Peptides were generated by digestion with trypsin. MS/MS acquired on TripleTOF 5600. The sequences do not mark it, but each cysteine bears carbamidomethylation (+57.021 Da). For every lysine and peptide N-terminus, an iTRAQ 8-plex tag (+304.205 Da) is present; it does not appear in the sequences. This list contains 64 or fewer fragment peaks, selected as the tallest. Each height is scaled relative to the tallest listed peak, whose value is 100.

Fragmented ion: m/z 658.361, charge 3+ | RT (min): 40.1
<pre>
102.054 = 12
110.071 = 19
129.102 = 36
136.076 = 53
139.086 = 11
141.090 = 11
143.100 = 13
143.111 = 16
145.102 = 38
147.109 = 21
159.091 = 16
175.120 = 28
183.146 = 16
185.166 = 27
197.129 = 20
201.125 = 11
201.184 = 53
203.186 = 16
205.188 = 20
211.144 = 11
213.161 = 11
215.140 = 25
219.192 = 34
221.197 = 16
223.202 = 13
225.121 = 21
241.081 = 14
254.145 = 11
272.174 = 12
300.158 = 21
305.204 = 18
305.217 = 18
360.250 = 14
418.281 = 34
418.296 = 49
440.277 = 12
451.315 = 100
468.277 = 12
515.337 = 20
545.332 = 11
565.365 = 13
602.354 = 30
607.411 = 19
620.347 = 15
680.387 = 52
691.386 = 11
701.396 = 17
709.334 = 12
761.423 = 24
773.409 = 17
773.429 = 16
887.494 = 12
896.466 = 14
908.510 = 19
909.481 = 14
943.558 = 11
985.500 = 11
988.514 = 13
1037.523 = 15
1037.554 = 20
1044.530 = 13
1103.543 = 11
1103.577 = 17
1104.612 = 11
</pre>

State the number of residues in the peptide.
Peptide length = 12 residues.

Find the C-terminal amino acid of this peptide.
Lysine, K.

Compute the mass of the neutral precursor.
Result 1972.061 Da; calc: (m/z − 1.00728) × 3.

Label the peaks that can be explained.
451.315 y1 +K, 607.411 y3 +GV, 418.296 b1 +I, 565.365 b2 +F, 680.387 b3 +D, 908.510 b5 +ID, 1037.554 b6 +E, 102.054 E immonium

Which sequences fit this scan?
  IFDIDEAEEGVK, probability 0.99

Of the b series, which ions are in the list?
b1, b2, b3, b5 and b6.

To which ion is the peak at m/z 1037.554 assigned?
The peak at m/z 1037.554 comes from b6, that is, the first 6 residues (IFDIDE), charge 1+.

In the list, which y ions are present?
y1 and y3.